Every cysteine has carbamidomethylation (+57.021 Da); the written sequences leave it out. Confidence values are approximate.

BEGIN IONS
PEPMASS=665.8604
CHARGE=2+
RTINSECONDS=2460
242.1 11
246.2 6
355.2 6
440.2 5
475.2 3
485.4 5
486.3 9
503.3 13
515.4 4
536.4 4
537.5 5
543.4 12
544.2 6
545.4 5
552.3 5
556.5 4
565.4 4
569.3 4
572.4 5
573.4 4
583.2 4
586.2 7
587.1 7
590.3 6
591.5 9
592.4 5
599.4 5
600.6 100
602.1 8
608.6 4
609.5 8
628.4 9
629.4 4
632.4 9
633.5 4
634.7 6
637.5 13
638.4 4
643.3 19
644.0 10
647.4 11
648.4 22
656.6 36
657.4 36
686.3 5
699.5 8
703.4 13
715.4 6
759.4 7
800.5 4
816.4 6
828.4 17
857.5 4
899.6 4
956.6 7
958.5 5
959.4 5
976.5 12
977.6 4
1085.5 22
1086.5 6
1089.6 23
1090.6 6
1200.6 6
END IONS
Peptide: LQLCLAEKENL
Estimated confidence: 99%
Modifications: only the fixed ones
Theoretical neutral mass: 1329.6962 Da
Matched intensity: 59%
Backbone bonds with an ion: 9 of 10
Measured neutral mass: 1329.706 Da
Stretches of unproven order: N10-L11
Fragment annotation: 246.2 (y2), 503.3 (y4), 632.4 (y5), 703.4 (y6), 816.4 (y7), 976.5 (y8), 1089.6 (y9), 609.5 (y10²⁺), 242.1 (b2), 355.2 (b3), 515.4 (b4), 628.4 (b5), 699.5 (b6), 828.4 (b7), 956.6 (b8), 1085.5 (b9), 543.4 (b9²⁺), 486.3 (y4-NH3), 686.3 (y6-NH3), 958.5 (y8-H2O), 959.4 (y8-NH3), 1200.6 (y10-NH3), 600.6 (b10²⁺ or y10-H2O²⁺), 656.6 (precursor-H2O²⁺), 629.4 (b5 iso1), 633.5 (y5 iso1), 977.6 (y8 iso1), 1086.5 (b9 iso1), 1090.6 (y9 iso1)

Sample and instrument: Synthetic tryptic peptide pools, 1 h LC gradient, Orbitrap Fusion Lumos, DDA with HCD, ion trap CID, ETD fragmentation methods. Fragment ions were generated by CID. Expect fragment mass errors of up to 0.5 m/z. Sample: chemically synthesised peptides.